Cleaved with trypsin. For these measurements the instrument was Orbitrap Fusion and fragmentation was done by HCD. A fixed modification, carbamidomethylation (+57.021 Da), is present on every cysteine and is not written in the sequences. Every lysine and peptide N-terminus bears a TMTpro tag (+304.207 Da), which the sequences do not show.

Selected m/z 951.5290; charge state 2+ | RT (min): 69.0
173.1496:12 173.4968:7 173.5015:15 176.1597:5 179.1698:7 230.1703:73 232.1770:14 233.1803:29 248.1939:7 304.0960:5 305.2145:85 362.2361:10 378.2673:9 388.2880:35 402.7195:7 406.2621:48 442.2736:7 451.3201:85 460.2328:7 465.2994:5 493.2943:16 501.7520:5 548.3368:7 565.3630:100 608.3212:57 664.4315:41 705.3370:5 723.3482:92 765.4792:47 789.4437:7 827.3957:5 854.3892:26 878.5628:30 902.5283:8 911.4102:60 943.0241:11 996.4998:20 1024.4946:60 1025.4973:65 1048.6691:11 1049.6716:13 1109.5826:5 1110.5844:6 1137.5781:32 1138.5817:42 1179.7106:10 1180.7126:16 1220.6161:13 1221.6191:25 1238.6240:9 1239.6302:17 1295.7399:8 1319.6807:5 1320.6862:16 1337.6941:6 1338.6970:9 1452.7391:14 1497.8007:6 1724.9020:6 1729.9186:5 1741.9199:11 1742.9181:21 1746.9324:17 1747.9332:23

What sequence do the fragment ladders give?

The precursor, m/z 951.5290 with charge state 2+, has neutral mass 1901.043 Da.

From a start of water plus a proton (19.018), the y ions read from the C-terminal end:
y1 451.3201: +432.3023 = K(+304.21)
y2 565.3630: +114.0429 = N
y3 664.4315: +99.0685 = V
y4 765.4792: +101.0477 = T
y5 878.5628: +113.0836 = L/I
y7 1048.6691: +170.1063 = a gap consistent with A + V, or G + L/I
y8 1179.7106: +131.0415 = M
Delta mass, final y ion to intact peptide (MH+): 722.34 = a stretch of undetermined residues

b series, N-terminal end first, starting from the mass of a proton (1.007):
b1 406.2621: +405.2548 = T with the terminal +304.21
b2 493.2943: +87.0322 = S
b3 608.3212: +115.0269 = D
b4 723.3482: +115.0270 = D
b5 854.3892: +131.0410 = M
b6 911.4102: +57.0210 = G
b7 1024.4946: +113.0844 = L/I
b8 1137.5781: +113.0835 = L/I
b9 1238.6240: +101.0459 = T
b10 1337.6941: +99.0701 = V
Delta (MH+ - H2O - last b): 546.35 = a gap consistent with K(+304.21) + N

Peptide matched to the spectrum: TSDDMGLLTVNK, computed mass 1901.043 Da. These steps cannot tell L from I.

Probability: 0.99
Peak identities: 304.0960 int(DMG); 305.2145 cleaved tag; 378.2673 a1; 406.2621 b1; 451.3201 y1; 465.2994 a2; 493.2943 b2; 548.3368 y2-NH3; 565.3630 y2; 608.3212 b3; 664.4315 y3; 705.3370 b4-H2O; 723.3482 b4; 765.4792 y4; 854.3892 b5; 878.5628 y5; 911.4102 b6; 943.0241 precursor-NH3++; 996.4998 a7; 1024.4946 b7; 1025.4973 b7 M+1; 1048.6691 y7; 1049.6716 y7 M+1; 1109.5826 a8; 1110.5844 a8 M+1; 1137.5781 b8; 1138.5817 b8 M+1; 1179.7106 y8; 1220.6161 b9-H2O; 1238.6240 b9; 1319.6807 b10-H2O; 1337.6941 b10; 1338.6970 b10 M+1